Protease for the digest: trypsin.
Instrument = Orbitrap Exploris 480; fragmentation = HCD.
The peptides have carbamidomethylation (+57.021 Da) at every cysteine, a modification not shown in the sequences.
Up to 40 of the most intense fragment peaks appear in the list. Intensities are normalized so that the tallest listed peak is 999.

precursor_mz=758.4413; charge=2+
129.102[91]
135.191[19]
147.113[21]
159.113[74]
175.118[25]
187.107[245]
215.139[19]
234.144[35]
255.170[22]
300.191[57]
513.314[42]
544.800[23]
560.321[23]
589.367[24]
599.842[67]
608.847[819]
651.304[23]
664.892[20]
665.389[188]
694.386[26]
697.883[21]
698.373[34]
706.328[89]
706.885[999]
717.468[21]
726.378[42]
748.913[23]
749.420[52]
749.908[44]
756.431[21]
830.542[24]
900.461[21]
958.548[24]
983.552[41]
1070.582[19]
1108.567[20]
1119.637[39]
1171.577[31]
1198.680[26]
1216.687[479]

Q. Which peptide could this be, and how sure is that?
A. SVIPSSDIKKGAVSK [firm, 99%]

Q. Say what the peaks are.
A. y1-H2O 129.102; y1 147.113; a2 159.113; b2 187.107; y2 234.144; b3 300.191; y11^2+ 560.321; y6 589.367; y12-H2O^2+ 599.842; y12^2+ 608.847; y13^2+ 665.389; y8 830.542; y11 1119.637; y12-H2O 1198.680; y12 1216.687

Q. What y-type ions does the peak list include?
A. y1, y2, y6, y8, y11, y12 and y13.

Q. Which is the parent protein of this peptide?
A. Large ribosomal subunit protein uL14 (rplN, A0A139L2W5, Bacteroides intestinalis), residues 45 to 59.

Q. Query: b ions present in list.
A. b2 and b3.

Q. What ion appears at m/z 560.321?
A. The peak at m/z 560.321 is assigned to y11^2+, which represents the last 11 residues (SSDIKKGAVSK), charge 2+.